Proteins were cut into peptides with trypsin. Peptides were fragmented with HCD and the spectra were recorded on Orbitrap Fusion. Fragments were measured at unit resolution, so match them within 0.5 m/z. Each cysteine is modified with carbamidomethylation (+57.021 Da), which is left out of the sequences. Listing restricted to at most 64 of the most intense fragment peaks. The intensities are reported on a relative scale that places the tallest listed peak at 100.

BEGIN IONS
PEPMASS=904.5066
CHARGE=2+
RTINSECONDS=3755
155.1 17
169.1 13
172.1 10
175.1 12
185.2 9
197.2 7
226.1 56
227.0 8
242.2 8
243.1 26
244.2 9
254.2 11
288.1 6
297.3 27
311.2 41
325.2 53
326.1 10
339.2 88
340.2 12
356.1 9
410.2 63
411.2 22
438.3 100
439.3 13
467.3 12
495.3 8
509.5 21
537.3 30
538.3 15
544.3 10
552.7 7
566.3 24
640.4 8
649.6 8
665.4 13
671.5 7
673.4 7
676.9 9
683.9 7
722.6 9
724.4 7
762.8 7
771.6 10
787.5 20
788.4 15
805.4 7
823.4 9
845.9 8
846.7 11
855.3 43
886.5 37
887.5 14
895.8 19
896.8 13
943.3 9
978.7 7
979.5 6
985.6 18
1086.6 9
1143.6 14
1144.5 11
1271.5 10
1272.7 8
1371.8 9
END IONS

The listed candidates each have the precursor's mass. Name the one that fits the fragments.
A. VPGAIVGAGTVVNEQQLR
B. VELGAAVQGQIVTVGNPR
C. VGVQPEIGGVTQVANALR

VPGAIVGAGTVVNEQQLR, candidate A. Totals of matched b and y ions: 19 for A, 3 for B and 5 for C.

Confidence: 99%
Fragment matches: 175.1 [y1], 288.1 [y2], 544.3 [y4], 673.4 [y5], 787.5 [y6], 886.5 [y7], 985.6 [y8], 1086.6 [y9], 1143.6 [y10], 855.3 [y17^2], 197.2 [b2], 254.2 [b3], 325.2 [b4], 438.3 [b5], 537.3 [b6], 665.4 [b8], 722.6 [b9], 823.4 [b10], 805.4 [b10-18], 169.1 [a2], 226.1 [a3], 297.3 [a4], 410.2 [a5], 509.5 [a6], 566.3 [a7], 895.8 [precursor-18^2], 439.3 [b5+i], 887.5 [y7+i], 1144.5 [y10+i]